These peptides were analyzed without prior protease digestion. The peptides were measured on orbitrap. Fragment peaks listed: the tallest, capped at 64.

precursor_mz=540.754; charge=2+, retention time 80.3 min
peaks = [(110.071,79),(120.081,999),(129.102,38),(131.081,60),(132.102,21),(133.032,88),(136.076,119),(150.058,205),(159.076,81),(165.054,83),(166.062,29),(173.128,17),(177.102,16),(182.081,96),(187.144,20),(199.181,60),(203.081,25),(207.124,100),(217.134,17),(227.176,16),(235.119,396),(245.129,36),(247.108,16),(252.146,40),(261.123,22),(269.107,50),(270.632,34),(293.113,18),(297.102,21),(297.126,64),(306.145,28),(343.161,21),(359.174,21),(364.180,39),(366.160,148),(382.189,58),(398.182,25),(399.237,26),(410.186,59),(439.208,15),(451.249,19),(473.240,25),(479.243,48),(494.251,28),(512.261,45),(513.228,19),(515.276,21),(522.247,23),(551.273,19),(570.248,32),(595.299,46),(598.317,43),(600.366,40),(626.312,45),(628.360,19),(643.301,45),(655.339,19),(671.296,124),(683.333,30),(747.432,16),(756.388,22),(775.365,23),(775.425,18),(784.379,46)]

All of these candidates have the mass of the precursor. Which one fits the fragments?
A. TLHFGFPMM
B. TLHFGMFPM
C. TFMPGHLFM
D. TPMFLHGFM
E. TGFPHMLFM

Answer: E
Matching the b and y ions to the spectrum gives 1 for A, 2 for B, 4 for C, 4 for D and 8 for E.

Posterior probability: 0.99
Peak assignments:
y1	150.058
y2	297.126
y6	775.365
b2	159.076
b3	306.145
b5(2+)	270.632
b6	671.296
b7	784.379
b5-H2O	522.247
a2	131.081
a6	643.301
a7	756.388
PH-CO internal	207.124
FP-CO internal	217.134
PH internal	235.119
FP internal	245.129
HM internal	269.107
PHM internal	366.160
FPH internal	382.189
GFPH internal	439.208
PHML internal	479.243
FPHM internal	513.228
PHMLF internal	626.312
imm. H	110.071
imm. F	120.081